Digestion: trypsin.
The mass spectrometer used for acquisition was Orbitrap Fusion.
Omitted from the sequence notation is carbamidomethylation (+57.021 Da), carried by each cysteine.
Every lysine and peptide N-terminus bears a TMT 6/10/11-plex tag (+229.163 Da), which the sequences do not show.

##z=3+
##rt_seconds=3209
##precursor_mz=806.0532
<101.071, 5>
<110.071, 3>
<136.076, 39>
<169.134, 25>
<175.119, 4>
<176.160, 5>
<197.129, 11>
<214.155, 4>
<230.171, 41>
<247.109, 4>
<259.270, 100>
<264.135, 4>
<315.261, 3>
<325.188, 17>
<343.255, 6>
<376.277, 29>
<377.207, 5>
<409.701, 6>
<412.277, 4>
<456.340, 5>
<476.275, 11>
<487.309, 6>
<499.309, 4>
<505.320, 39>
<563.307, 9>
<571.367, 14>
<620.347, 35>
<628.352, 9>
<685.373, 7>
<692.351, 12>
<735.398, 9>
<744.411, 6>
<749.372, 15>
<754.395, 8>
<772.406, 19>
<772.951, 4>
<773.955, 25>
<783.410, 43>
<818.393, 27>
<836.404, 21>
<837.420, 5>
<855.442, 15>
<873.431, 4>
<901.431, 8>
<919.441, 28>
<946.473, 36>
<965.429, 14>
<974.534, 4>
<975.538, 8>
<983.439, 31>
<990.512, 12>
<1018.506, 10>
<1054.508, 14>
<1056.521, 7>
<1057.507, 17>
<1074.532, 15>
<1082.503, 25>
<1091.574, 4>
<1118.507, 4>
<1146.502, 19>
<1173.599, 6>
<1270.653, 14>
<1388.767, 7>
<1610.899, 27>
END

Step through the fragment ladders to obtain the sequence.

At charge 3+, a precursor m/z of 806.0532 gives a neutral mass of 2415.138 Da.

y series (read from the C-terminus; start 19.018, water plus a proton):
y1 376.277: +357.259 = K(+229.16)
y2 505.320: +129.043 = E
y3 620.347: +115.027 = D
y4 783.410: +163.063 = Y
y5 946.473: +163.063 = Y
y6 1074.532: +128.059 = Q
y7 1173.599: +99.067 = V
y8 1270.653: +97.054 = P
Last y -> MH+ (whole peptide): 1145.49 = a stretch that the mass alone does not identify

With a proton (1.007) as the starting point, the b ladder from the N-terminus reads:
b1 377.207: +376.200 = M(+15.99) with the terminal +229.16
b2 476.275: +99.068 = V
b3 563.307: +87.032 = S
b4 692.351: +129.044 = E
b5 749.372: +57.021 = G
b6 836.404: +87.032 = S
b7 983.439: +147.035 = M(+15.99)
b8 1146.502: +163.063 = Y

Matched peptide: M[Oxidation]VSEGSM[Oxidation]YPVQYYDEK. Calculated mass: 2415.138 Da.

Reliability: very strong, 99%
Fragment annotation: 101.071 Imm-Q, 136.076 Imm-Y, 169.134 internal PV-CO, 197.129 internal PV, 230.171 whole tag, 325.188 internal PVQ, 376.277 y(1), 377.207 b(1), 412.277 b(2)-CH4SO, 476.275 b(2), 487.309 y(2)-H2O, 499.309 b(3)-CH4SO, 505.320 y(2), 563.307 b(3), 620.347 y(3), 628.352 b(4)-CH4SO, 685.373 b(5)-CH4SO, 692.351 b(4), 749.372 b(5), 772.406 b(6)-CH4SO, 783.410 y(4), 818.393 b(6)-H2O, 836.404 b(6), 919.441 b(7)-CH4SO, 946.473 y(5), 965.429 b(7)-H2O, 983.439 b(7), 1056.521 y(6)-H2O, 1057.507 y(6)-NH3, 1074.532 y(6), 1082.503 b(8)-CH4SO, 1118.507 a(8), 1146.502 b(8), 1173.599 y(7), 1270.653 y(8)